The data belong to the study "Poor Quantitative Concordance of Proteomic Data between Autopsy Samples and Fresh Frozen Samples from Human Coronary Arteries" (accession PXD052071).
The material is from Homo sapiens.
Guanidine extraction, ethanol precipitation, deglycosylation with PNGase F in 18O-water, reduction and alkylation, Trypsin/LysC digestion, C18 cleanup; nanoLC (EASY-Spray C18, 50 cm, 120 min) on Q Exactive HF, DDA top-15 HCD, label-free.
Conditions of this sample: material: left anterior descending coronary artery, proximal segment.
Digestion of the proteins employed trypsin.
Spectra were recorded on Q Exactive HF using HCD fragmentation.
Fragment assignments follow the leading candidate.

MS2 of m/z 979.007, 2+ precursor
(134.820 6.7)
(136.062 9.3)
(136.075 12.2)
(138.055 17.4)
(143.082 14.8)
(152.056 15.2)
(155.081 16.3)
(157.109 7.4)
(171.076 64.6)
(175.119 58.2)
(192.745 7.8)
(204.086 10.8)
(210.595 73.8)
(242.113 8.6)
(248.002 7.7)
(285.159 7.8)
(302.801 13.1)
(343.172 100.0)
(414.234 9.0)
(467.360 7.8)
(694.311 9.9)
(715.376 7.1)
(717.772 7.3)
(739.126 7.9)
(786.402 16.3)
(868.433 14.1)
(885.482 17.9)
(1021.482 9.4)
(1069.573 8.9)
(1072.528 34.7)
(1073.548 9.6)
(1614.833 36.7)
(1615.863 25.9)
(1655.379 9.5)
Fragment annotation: 175.119 -> y1 +R | 1072.528 -> y11 | 1614.833 -> y17 | 343.172 -> b3 +RAN[Deamidated] | 715.376 -> b7 | 786.402 -> b8 +A | 885.482 -> b9 +V | 1069.573 -> b11 +PS | 157.109 -> y1-H2O
First choice: RAN[Deamidated]TSALAVPSPVSNSASAR, probability 0.90
Monoisotopic mass: 1956.0025 Da | Explained intensity: 42% | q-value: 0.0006 | Measured neutral mass: 1955.999 Da | Stretches of unproven order: R1-N3, T4-L7, P10-S11, P12-A19